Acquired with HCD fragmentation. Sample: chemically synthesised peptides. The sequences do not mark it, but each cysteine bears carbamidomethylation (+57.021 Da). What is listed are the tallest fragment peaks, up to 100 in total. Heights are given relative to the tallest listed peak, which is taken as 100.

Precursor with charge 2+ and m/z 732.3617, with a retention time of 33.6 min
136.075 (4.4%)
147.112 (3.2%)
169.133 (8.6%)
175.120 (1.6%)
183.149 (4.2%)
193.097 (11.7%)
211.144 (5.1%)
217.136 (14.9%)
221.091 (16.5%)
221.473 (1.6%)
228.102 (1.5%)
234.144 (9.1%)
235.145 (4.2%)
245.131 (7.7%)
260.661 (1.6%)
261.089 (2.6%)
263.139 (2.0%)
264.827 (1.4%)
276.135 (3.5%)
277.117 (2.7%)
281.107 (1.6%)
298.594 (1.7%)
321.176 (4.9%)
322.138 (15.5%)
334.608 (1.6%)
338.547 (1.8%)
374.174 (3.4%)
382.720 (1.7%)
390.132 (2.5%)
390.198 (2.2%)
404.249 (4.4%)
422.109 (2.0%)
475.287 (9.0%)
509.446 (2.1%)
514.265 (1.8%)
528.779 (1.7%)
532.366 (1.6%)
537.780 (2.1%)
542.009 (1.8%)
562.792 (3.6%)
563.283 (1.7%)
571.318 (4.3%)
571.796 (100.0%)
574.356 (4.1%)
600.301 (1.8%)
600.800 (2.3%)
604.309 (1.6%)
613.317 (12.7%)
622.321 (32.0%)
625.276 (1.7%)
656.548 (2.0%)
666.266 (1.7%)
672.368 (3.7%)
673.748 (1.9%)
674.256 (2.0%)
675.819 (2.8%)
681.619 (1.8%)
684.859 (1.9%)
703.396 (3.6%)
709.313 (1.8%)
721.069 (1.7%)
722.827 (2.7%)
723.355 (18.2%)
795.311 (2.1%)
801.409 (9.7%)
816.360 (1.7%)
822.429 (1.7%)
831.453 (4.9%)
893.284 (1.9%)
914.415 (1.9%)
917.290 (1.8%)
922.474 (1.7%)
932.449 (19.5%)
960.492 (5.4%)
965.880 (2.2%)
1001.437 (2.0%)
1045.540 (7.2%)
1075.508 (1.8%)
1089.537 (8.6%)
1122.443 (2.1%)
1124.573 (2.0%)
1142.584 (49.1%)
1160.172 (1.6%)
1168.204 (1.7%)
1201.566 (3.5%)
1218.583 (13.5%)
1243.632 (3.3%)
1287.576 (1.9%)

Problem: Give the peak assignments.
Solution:
147.112 → y1 +K
234.144 → y2 +S
321.176 → y3 +S
571.318 → y5 +HL
672.368 → y6 +T
801.409 → y7 +E
932.449 → y8 +M
1045.540 → y9 +L
1142.584 → y10 +P
571.796 → y10(2+)
1243.632 → y11 +T
622.321 → y11(2+)
221.091 → b2 +GY
322.138 → b3 +T
1124.573 → y10-H2O
562.792 → y10-H2O(2+)
613.317 → y11-H2O(2+)
514.265 → b5-H2O
193.097 → a2
723.355 → p-H2O(2+)
183.149 → int(PL-CO)
211.144 → int(PL)
217.136 → int(LM-CO)
245.131 → int(LM)
261.089 → int(ME)
374.174 → int(LME)
136.075 → imm Y

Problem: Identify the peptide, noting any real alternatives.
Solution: GYTPLMETHLSSK [very strong, 99%]

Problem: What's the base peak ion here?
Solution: The peak at m/z 571.796 is the ion y10(2+), which here means the last 10 residues (PLMETHLSSK), charge 2+.

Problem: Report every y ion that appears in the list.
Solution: y1, y2, y3, y5, y6, y7, y8, y9, y10 and y11.

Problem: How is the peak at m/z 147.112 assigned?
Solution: For m/z 147.112, the assignment is y1: the last residue (K), charge 1+.